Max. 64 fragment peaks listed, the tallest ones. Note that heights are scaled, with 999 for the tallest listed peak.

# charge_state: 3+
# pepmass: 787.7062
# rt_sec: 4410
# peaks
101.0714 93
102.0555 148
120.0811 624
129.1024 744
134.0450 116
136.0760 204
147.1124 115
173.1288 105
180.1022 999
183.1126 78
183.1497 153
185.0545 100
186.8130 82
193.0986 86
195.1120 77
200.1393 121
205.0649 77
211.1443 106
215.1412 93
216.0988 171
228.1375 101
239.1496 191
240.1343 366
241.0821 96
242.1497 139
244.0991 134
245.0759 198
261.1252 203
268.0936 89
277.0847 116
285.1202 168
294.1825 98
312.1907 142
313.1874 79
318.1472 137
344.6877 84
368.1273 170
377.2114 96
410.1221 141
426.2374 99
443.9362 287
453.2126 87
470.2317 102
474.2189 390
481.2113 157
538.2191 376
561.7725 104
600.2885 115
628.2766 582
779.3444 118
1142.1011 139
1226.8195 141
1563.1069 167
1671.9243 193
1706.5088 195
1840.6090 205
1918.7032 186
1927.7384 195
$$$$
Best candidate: LM(+15.99)GYFPITNSLEEALQKM(+15.99)ED (90%)
Precursor error: +2.2 ppm
Matched intensity: 38%
Bond coverage: 7 of 19
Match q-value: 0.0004
Order not fixed by the main ion series: L1-M2, P6-Q16, M18-E19
Identified fragments: 120.0811 -> immonium F, 628.2766 -> b5, 474.2189 -> y4-CH4SO, 538.2191 -> y4, 136.0760 -> immonium Y, 261.1252 -> b2, 245.0759 -> y2-H2O, 368.1273 -> int. M(+15.99)GY, 481.2113 -> b4, 102.0555 -> immonium E, 312.1907 -> int. PIT, 410.1221 -> y3, 318.1472 -> b3, 134.0450 -> y1, 600.2885 -> a5, 426.2374 -> int. PITN, 294.1825 -> int. PIT-H2O, 101.0714 -> immonium Q, 453.2126 -> a4, 313.1874 -> int. ALQ

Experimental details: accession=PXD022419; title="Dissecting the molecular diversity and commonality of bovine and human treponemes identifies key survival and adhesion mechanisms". Enzymatic digestion was performed using trypsin. Recorded on Q Exactive.